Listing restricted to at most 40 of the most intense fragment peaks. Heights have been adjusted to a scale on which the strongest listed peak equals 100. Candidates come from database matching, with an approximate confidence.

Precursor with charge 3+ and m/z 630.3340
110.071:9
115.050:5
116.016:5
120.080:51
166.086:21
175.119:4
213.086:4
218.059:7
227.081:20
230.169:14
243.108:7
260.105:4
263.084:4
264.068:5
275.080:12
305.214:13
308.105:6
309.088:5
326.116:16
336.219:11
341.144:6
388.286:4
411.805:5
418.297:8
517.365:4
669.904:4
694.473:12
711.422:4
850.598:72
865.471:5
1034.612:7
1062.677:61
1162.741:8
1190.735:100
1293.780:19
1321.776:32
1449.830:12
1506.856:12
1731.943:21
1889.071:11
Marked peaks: 166.09 (y1+ +F), 326.12 (y2+ +C[Carbamidomethyl]), 418.30 (b1+ +[TMTpro]-L), 850.60 (b2+ +K[TMTpro]), 1062.68 (b4+ +PD), 1190.74 (b5+ +Q), 1321.78 (b6+ +M), 1449.83 (b7+ +Q), 1506.86 (b8+ +G), 308.11 (y2-H2O+), 1162.74 (a5+), 1293.78 (a6+), 115.05 (int. GG), 213.09 (int. PD), 218.06 (int. GC[Carbamidomethyl]), 243.11 (int. QGG), 260.11 (int. QM), 275.08 (int. GGC[Carbamidomethyl]), 341.14 (int. PDQ), 120.08 (immonium F), 305.21 (cleaved tag)
Top candidate: [TMTpro]-LK[TMTpro]PDQMQGGC[Carbamidomethyl]F
Reliability: very high, 99%
Could also be: none
PTMs: a TMTpro tag on the N-terminus, a TMTpro tag on K2 and carbamidomethylation on C10; Formula: C70[13C]14H135N17[15N]4O23S2; Calculated monoisotopic mass: 1887.9832 Da; Precursor mass error: -1.6 ppm; Intensity explained: 76%; Backbone bonds with an ion: 9 of 10; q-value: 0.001; Specificity: one end was not made by the enzyme

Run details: The digestion used trypsin. MS used: Orbitrap Exploris 480. The peak lists were processed by MaxQuant, which moves fragments of known charge to their 1+ m/z.